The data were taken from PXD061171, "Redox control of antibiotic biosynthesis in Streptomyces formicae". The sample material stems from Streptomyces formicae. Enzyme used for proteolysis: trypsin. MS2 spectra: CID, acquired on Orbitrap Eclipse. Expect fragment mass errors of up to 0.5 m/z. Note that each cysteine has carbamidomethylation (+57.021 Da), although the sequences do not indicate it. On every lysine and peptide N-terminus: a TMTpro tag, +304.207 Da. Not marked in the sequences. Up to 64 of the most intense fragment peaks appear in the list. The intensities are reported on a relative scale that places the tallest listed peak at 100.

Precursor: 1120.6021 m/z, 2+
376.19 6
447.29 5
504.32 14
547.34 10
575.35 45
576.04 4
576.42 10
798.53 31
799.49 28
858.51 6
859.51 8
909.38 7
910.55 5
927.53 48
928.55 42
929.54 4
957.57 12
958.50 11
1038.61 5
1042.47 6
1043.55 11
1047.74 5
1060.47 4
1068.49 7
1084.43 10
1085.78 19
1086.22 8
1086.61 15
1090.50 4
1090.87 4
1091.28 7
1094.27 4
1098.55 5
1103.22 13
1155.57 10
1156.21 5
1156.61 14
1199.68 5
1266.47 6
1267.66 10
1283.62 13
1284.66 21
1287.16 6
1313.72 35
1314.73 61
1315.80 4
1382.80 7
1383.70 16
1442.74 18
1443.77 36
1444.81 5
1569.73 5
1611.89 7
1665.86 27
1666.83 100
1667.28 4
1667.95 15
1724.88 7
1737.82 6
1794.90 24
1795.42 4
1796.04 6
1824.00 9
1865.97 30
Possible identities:
1. AAGAPWVQLDEPALVQDR, 0.99
Calculated monoisotopic mass: 2239.1922 Da
Intensity explained: 34%
Protein's organism: Streptomyces formicae
Measured neutral mass: 2239.190 Da
Residues the ladder does not order: P5-W6, P12-R18
Fragment assignments: y7 = 798.53, y8 +E = 927.53, y9 +D = 1042.47, y10 +L = 1155.57, y11 +Q = 1283.62, y12 +V = 1382.80, y14 +PW = 1665.86, b1 +A = 376.19, b2 +A = 447.29, b3 +G = 504.32, b4 +A = 575.35, b6 +PW = 858.51, b7 +V = 957.57, b8 +Q = 1085.78, b10 +LD = 1313.72, b11 +E = 1442.74, b8-NH3 = 1068.49, a4 = 547.34